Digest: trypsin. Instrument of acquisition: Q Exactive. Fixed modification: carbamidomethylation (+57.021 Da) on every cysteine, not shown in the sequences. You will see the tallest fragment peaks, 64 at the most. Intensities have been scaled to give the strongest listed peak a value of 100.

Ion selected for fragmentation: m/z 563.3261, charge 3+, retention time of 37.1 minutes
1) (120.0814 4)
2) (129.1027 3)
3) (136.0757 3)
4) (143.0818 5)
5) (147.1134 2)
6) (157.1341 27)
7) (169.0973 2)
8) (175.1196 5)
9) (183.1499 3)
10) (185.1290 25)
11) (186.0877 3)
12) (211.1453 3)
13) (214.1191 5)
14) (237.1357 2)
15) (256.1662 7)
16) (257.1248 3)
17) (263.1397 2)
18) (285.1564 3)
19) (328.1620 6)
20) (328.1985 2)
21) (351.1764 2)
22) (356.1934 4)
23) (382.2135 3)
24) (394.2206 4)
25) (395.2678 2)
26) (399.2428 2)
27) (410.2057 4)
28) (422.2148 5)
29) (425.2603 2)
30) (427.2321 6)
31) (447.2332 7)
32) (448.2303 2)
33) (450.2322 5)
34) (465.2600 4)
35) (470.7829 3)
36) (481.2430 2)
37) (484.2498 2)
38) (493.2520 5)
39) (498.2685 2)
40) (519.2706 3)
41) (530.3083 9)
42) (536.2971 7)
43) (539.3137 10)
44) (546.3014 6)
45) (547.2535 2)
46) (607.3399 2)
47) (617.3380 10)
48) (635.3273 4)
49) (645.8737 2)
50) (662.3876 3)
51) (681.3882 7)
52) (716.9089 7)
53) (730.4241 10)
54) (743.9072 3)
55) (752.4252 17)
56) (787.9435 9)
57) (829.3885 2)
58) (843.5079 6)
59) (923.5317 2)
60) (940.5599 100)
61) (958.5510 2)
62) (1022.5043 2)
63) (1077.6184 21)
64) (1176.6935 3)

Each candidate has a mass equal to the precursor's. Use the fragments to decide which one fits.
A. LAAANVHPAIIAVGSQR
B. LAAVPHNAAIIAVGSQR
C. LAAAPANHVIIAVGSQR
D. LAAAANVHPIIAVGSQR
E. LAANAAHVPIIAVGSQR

D fits best.

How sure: 99%
Peak annotations: y1 +R at 175.1196; y4 +GSQ at 447.2332; y5 +V at 546.3014; y6 +A at 617.3380; y7 +I at 730.4241; y8 +I at 843.5079; y9 +P at 940.5599; y9++ at 470.7829; y10 +H at 1077.6184; y10++ at 539.3137; y11 +V at 1176.6935; y12++ +N at 645.8737; y13++ +A at 681.3882; y14++ +A at 716.9089; y15++ +A at 752.4252; y16++ +A at 787.9435; b2 +LA at 185.1290; b3 +A at 256.1662; b10 at 958.5510; y9-NH3 at 923.5317; y10-H2O++ at 530.3083; y15-NH3++ at 743.9072; a2 at 157.1341; internal-AA at 143.0818; internal-PI-CO at 183.1499; internal-AN at 186.0877; internal-PI at 211.1453; internal-NV at 214.1191; internal-VH at 237.1357; internal-AAN at 257.1248; internal-ANV at 285.1564; internal-AAAN at 328.1620; internal-NVH at 351.1764; internal-AANV at 356.1934; internal-PIIA at 395.2678; internal-ANVH at 422.2148; internal-NVHP at 448.2303